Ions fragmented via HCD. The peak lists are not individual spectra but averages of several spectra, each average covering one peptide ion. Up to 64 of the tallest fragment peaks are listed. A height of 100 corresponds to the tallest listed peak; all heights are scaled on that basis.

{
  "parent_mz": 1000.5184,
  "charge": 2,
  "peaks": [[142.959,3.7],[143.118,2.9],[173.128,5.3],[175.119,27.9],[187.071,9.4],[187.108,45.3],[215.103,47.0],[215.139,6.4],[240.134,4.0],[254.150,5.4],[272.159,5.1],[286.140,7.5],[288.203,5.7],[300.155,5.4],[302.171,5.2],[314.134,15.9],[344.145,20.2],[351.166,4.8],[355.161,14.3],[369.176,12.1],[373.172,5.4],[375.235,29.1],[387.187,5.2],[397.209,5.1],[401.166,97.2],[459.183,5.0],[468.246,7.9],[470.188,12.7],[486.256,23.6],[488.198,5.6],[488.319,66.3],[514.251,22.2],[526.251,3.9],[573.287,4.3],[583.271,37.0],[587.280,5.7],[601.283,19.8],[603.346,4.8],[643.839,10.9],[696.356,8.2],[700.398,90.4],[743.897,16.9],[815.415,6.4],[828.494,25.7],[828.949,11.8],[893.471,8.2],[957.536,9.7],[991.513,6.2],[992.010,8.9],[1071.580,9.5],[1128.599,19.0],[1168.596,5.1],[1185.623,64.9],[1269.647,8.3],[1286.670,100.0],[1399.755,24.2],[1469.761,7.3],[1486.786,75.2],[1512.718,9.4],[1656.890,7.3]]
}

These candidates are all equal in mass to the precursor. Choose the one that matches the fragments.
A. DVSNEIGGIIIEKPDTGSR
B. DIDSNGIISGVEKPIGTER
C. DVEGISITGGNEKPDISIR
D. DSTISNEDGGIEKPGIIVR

C fits best. For the b and y ions, the match counts are 3 for A, 4 for B, 26 for C and 1 for D.

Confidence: 99%
Marked peaks:
- 175.12: y_1
- 187.07: EG internal
- 187.11: a_2
- 215.10: b_2
- 215.14: IT internal
- 254.15: ITG-H2O internal
- 272.16: ITG internal
- 286.14: VEG internal
- 288.20: y_2
- 300.16: EGI internal
- 302.17: SIT internal
- 344.15: b_3
- 373.17: a_4
- 375.24: y_3
- 387.19: EGIS internal
- 401.17: b_4
- 486.26: a_5
- 488.32: y_4
- 514.25: b_5
- 573.29: a_6
- 583.27: b_6-H2O
- 601.28: b_6
- 603.35: y_5
- 643.84: y_12 2+
- 696.36: b_7-H2O
- 700.40: y_6
- 743.90: y_14 2+
- 815.42: b_8
- 828.49: y_7
- 828.95: y_16 2+
- 893.47: y_17 2+
- 957.54: y_8
- 991.51: p-H2O 2+
- 992.01: p-NH3 2+
- 1071.58: y_9
- 1128.60: y_10
- 1168.60: y_11-NH3
- 1185.62: y_11
- 1269.65: y_12-NH3
- 1286.67: y_12
- 1399.76: y_13
- 1469.76: y_14-NH3
- 1486.79: y_14
- 1512.72: b_15
- 1656.89: y_16